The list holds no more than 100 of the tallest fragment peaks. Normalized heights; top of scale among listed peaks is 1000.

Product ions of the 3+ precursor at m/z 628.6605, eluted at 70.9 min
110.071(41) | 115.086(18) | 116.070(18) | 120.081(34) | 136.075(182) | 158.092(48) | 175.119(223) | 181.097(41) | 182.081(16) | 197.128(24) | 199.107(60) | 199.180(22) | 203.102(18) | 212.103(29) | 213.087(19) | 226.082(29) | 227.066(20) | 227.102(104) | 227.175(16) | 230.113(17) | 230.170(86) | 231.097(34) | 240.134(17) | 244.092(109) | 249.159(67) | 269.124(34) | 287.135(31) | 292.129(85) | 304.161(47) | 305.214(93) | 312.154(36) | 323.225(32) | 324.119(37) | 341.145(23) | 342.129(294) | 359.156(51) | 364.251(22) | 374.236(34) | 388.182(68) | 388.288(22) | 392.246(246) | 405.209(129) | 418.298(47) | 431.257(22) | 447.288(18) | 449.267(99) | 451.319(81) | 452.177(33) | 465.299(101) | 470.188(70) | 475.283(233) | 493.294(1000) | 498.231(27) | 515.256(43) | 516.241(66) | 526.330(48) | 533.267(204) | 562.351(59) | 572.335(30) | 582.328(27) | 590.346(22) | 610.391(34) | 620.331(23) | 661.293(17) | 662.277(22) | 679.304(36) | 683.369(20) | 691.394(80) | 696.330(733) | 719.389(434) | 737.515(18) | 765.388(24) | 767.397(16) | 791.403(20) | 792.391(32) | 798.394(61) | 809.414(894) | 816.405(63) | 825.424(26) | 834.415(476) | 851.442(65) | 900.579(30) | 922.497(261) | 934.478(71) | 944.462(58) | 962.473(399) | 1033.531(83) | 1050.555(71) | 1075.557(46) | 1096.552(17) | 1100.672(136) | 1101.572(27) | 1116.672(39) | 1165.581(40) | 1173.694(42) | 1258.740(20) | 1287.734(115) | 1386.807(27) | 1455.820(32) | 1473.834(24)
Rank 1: [TMTpro]-STPEDQILYQTER
Match confidence: 0.99
Alternatives: n/a
Modifications: a TMTpro tag on the N-terminus
Elemental formula: C75[13C]7H131N19[15N]2O29
Calculated monoisotopic mass: 1882.9597 Da
Precursor error: -0.0 ppm
Matched intensity: 81%
Measured neutral mass: 1882.960 Da
Stretches of unproven order: none
Fragment assignments: 493.294 b2, 809.414 y6, 696.330 y5, 834.415 b5, 719.389 b4, 962.473 b6, 342.129 internal PED, 922.497 y7, 392.246 b1, 475.283 b2-H2O, 175.119 y1, 533.267 y4, 136.075 Y immonium, 405.209 y3, 244.092 internal DQ, 227.102 internal PE, 465.299 a2, 305.214 intact tag, 292.129 internal YQ, 1033.531 y8-NH3, 691.394 a4, 1050.555 y8, 934.478 a6, 470.188 internal PEDQ, 388.182 y3-NH3, 516.241 y4-NH3, 816.405 b5-H2O, 199.107 internal TP, 562.351 a3, 944.462 b6-H2O, 359.156 internal QTE, 158.092 y1-NH3, 304.161 y2, 1075.557 b7, 515.256 y4-H2O, 181.097 internal TP-H2O, 1165.581 y9, 324.119 internal PED-H2O, 679.304 y5-NH3, 231.097 internal TE, 792.391 y6-NH3, 287.135 y2-NH3, 572.335 b3-H2O, 212.103 internal QT-H2O, 341.145 internal QTE-H2O, 590.346 b3, 364.251 a1, 199.180 internal IL-CO, 791.403 y6-H2O, 213.087 internal TE-H2O, 203.102 internal TE-CO, 230.113 internal QT, 227.175 internal IL

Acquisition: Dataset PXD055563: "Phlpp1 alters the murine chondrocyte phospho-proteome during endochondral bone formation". The origin of the sample is Mus musculus. Conditions of this sample: material: chondrocytes; extract: total protein (unenriched); fraction: 01. Cleavage enzyme: trypsin. Mass spectrometer: Orbitrap Fusion Lumos.